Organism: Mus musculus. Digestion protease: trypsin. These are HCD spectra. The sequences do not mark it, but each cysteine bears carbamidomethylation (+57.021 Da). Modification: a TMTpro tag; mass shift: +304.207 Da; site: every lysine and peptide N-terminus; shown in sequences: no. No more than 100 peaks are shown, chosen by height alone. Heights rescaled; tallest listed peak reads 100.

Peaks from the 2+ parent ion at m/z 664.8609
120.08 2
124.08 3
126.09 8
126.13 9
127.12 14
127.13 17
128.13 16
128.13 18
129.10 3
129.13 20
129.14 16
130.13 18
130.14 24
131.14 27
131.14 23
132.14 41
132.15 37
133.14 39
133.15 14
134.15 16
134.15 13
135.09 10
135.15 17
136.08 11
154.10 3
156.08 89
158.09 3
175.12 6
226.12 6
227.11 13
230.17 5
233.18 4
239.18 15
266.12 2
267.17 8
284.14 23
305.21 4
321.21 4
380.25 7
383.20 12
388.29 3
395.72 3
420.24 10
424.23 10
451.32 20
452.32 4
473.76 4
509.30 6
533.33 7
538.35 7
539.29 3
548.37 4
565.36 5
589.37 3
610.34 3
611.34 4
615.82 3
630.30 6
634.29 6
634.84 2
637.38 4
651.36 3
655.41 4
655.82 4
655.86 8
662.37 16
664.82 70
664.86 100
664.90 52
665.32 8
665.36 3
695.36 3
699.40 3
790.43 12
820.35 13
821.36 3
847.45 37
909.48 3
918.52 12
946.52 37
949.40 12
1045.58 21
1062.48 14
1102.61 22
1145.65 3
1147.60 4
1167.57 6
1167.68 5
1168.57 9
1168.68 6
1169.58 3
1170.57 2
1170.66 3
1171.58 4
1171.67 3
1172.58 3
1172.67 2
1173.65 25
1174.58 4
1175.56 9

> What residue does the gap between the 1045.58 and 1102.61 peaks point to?
A residue mass of 57.02, that of glycine (G), matches the observed gap of 57.03.

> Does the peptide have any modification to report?
No reportable modification.

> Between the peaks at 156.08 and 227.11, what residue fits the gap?
The step is 71.03; alanine (A) has residue mass 71.04 and matches it.

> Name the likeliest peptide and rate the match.
DLEQGVVGAH, 99%

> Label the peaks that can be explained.
  126.13 reporter
  127.12 reporter
  127.13 reporter
  128.13 reporter
  128.13 reporter
  129.13 reporter
  129.14 reporter
  130.13 reporter
  130.14 reporter
  131.14 reporter
  131.14 reporter
  132.14 reporter
  132.15 reporter
  133.14 reporter
  133.15 reporter
  134.15 reporter
  134.15 reporter
  135.15 reporter
  156.08 y1
  227.11 y2
  266.12 y3-H2O
  284.14 y3
  305.21 whole tag
  383.20 y4
  420.24 b1
  533.33 b2
  539.29 y6
  655.86 parent-H2O²⁺
  662.37 b3
  664.86 parent²⁺
  665.36 parent²⁺ iso1
  790.43 b4
  847.45 b5
  909.48 y9
  918.52 a6
  946.52 b6
  1045.58 b7
  1102.61 b8
  1145.65 a9
  1173.65 b9

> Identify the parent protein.
Glyoxylate reductase/hydroxypyruvate reductase (Grhpr, Q91Z53), residues 44 to 53.

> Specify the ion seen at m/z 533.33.
m/z 533.33 is identified as b2, representing the first 2 residues (DL), charge 1+.

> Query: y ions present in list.
y1, y2, y3, y4, y6 and y9.

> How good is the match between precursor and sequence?
That is an error of +1.2 ppm, since the calculated m/z is 664.8601.